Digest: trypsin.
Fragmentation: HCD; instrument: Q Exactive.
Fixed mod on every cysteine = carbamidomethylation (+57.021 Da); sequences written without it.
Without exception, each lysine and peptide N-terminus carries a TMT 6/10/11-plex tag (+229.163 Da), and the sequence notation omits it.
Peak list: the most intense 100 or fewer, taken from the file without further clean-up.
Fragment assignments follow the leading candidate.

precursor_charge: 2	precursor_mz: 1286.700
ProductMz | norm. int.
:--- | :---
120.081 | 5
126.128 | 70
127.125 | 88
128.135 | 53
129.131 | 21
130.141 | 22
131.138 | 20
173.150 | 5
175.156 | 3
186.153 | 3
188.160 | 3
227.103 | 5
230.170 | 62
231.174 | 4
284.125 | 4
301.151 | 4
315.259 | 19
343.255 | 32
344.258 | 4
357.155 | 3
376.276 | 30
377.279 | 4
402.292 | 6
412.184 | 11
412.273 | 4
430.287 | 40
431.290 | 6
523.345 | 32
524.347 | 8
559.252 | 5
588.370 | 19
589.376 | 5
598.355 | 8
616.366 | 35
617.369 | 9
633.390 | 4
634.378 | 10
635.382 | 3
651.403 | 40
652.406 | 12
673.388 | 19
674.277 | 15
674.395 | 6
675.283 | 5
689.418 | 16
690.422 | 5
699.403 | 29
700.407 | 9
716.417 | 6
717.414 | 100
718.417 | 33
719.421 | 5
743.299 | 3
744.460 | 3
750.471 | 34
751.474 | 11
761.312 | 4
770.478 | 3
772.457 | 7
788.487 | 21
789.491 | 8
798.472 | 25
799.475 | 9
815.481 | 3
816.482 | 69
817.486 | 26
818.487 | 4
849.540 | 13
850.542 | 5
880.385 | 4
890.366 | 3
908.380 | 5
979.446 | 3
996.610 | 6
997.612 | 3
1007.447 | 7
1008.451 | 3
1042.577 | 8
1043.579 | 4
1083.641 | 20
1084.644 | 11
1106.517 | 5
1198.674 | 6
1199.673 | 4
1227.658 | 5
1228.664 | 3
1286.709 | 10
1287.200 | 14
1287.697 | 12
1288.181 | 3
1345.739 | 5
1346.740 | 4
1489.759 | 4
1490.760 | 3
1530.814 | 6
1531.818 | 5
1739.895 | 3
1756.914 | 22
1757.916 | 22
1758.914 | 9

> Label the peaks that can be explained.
{"376.276": "y1", "523.345": "y2", "651.403": "y3", "750.471": "y4", "849.540": "y5", "996.610": "y6", "1083.641": "y7", "1198.674": "y8", "1345.739": "y9", "1530.814": "y11", "1756.914": "y13", "343.255": "b1", "430.287": "b2", "616.366": "b3", "717.414": "b4", "816.482": "b5", "1042.577": "b7", "1227.658": "b9", "1489.759": "b11", "633.390": "y3-H2O", "634.378": "y3-NH3", "1739.895": "y13-NH3", "412.273": "b2-H2O", "598.355": "b3-H2O", "699.403": "b4-H2O", "798.472": "b5-H2O", "315.259": "a1", "402.292": "a2", "588.370": "a3", "689.418": "a4", "788.487": "a5", "227.103": "int. PE", "284.125": "int. PEG", "412.184": "int. PEGQ", "559.252": "int. PEGQF", "674.277": "int. PEGQFD", "120.081": "imm F", "230.170": "intact tag", "126.128": "tag reporter", "127.125": "tag reporter", "128.135": "tag reporter", "129.131": "tag reporter", "130.141": "tag reporter", "131.138": "tag reporter", "231.174": "intact tag iso1", "344.258": "b1 iso1", "377.279": "y1 iso1", "431.290": "b2 iso1", "524.347": "y2 iso1", "589.376": "a3 iso1", "617.369": "b3 iso1", "635.382": "y3-NH3 iso1", "652.406": "y3 iso1", "675.283": "int. PEGQFD iso1", "690.422": "a4 iso1", "700.407": "b4-H2O iso1", "718.417": "b4 iso1", "719.421": "b4 iso2", "751.474": "y4 iso1", "789.491": "a5 iso1", "799.475": "b5-H2O iso1", "817.486": "b5 iso1", "818.487": "b5 iso2", "850.542": "y5 iso1", "997.612": "y6 iso1", "1043.579": "b7 iso1", "1084.644": "y7 iso1", "1199.673": "y8 iso1", "1228.664": "b9 iso1", "1346.740": "y9 iso1", "1490.760": "b11 iso1", "1531.818": "y11 iso1", "1757.916": "y13 iso1", "1758.914": "y13 iso2"}

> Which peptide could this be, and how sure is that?
LSWTVPEGQFDSFVVQFK (confidence 99%)

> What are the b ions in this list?
b1, b2, b3, b4, b5, b7, b9 and b11.

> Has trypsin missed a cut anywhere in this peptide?
No missed sites.

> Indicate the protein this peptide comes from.
Tenascin-X (TNXB, P22105), residues 1692 to 1709.

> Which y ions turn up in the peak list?
y1, y2, y3, y4, y5, y6, y7, y8, y9, y11 and y13.